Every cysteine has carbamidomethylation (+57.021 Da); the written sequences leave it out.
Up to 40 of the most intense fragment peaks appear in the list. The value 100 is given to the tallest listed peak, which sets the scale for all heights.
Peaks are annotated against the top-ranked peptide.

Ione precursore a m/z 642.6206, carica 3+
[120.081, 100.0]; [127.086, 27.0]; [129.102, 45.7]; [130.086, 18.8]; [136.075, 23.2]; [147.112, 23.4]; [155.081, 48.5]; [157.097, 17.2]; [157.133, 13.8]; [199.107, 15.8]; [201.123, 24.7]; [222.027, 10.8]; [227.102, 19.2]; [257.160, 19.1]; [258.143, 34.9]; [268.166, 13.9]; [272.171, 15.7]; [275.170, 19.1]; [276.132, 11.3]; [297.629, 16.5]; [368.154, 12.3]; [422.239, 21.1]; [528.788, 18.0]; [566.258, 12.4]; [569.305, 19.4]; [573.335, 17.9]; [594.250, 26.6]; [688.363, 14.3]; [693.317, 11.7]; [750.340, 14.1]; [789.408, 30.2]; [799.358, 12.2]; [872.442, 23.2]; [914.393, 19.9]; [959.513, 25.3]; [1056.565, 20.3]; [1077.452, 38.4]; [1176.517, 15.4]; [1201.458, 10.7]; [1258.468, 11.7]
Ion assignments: 147.112 (y1), 275.170 (y2), 422.239 (y3), 569.305 (y4), 799.358 (y6), 914.393 (y7), 1077.452 (y8), 1176.517 (y9), 157.097 (b2), 750.340 (b7), 130.086 (y1-NH3), 257.160 (y2-H2O), 258.143 (y2-NH3), 129.102 (a2), 127.086 (internal GP-CO), 155.081 (internal GP), 199.107 (internal PE-CO), 227.102 (internal PE), 276.132 (internal FQ), 368.154 (internal TEH), 594.250 (internal PETEH), 693.317 (internal PETEHV), 120.081 (immonium F), 136.075 (immonium Y)
Matches:
1. VGPETEHVYDDDFFQK: almost certain
Modifications: none | Calculated mass: 1924.8479 Da | Protein's organism: Mus musculus | Observed mass: 1924.840 Da | Order not fixed by the main ion series: V1-G2, P3-H7
Likely interfering peptide: DIPGLTDTTVPR, 2+, precursor 642.84. Ions: 272.171 (y2), 573.335 (y5), 688.363 (y6), 789.408 (y7), 959.513 (y9), 1056.565 (y10)

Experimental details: In terms of species, the sample is from Mus musculus. Experimental condition: material: male germ cells; fraction: fraction 1. Enzyme used for proteolysis: trypsin. Precursors were fragmented using HCD; instrument: Q Exactive HF.